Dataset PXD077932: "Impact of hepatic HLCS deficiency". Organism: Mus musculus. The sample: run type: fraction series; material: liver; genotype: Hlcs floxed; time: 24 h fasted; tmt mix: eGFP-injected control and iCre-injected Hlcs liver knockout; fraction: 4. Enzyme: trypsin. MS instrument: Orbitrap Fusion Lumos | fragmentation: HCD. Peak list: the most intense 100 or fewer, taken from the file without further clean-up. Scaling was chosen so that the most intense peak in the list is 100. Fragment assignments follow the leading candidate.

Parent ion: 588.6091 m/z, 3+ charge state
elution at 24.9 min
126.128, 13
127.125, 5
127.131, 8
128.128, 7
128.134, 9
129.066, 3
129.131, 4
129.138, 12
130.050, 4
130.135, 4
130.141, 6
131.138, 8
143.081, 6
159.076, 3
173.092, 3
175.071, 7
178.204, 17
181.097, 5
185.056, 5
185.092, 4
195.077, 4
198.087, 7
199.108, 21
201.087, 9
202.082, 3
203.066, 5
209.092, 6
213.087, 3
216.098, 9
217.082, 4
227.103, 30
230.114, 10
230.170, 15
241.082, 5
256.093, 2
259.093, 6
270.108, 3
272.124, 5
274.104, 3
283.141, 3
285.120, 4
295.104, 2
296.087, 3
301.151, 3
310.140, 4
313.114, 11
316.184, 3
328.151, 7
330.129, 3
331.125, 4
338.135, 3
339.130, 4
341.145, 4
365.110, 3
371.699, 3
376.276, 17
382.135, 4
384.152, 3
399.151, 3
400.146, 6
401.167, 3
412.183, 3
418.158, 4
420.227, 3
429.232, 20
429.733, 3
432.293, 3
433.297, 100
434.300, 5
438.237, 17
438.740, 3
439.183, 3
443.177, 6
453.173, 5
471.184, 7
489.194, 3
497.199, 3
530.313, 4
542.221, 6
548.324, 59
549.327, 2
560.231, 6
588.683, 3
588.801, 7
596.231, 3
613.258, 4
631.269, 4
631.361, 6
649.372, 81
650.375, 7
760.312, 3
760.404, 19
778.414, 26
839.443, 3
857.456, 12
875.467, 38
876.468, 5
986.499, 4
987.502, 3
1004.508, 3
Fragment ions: 376.28 is y1 +K(tmt) | 433.30 is y2 +G | 548.32 is y3 +D | 649.37 is y4 +T | 778.41 is y5 +E | 875.47 is y6 +P | 438.24 is y6++ | 1004.51 is y7 +E | 203.07 is b2 +DS | 331.13 is b3 +Q | 418.16 is b4 +S | 489.19 is b5 +A | 560.23 is b6 +A | 631.27 is b7 +A | 760.31 is b8 +E | 530.31 is y3-H2O | 631.36 is y4-H2O | 316.18 is y4-H2O++ | 760.40 is y5-H2O | 857.46 is y6-H2O | 429.23 is y6-H2O++ | 986.50 is y7-H2O | 185.06 is b2-H2O | 313.11 is b3-H2O | 400.15 is b4-H2O | 471.18 is b5-H2O | 542.22 is b6-H2O | 613.26 is b7-H2O | 175.07 is a2 | 143.08 is internal AA | 159.08 is internal SA | 173.09 is internal AE-CO | 198.09 is internal SQ-H2O | 199.11 is internal EP-CO | 201.09 is internal AE | 209.09 is internal EP-H2O | 216.10 is internal SQ | 217.08 is internal TD | 227.10 is internal EP | 230.11 is internal SAA | 241.08 is internal EE-H2O | 256.09 is internal TDG-H2O | 259.09 is internal EE | 272.12 is internal AAE | 274.10 is internal TDG | 301.15 is internal SAAA | 310.14 is internal PET-H2O | 328.15 is internal PET | 330.13 is internal AEE | 401.17 is internal AAEE | 443.18 is internal PETD | 230.17 is intact tag | 126.13 is tag reporter | 127.13 is tag reporter | 127.13 is tag reporter | 128.13 is tag reporter | 128.13 is tag reporter | 129.13 is tag reporter | 129.14 is tag reporter | 130.14 is tag reporter | 130.14 is tag reporter | 131.14 is tag reporter | 429.73 is y6-H2O++ M+1 | 434.30 is y2 M+1 | 438.74 is y6++ M+1 | 549.33 is y3 M+1 | 650.38 is y4 M+1 | 876.47 is y6 M+1 | 987.50 is y7-H2O M+1
First choice: DSQSAAAEEPETDGK(tmt), confident
Chemical formula: C68[13C]4H115N18[15N]O32
Calculated mass: 1762.8060 Da
Intensity explained: 86%
Cleavages seen: 13 of 14
Protein: Protein PRRC2A (Prrc2a, Q7TSC1)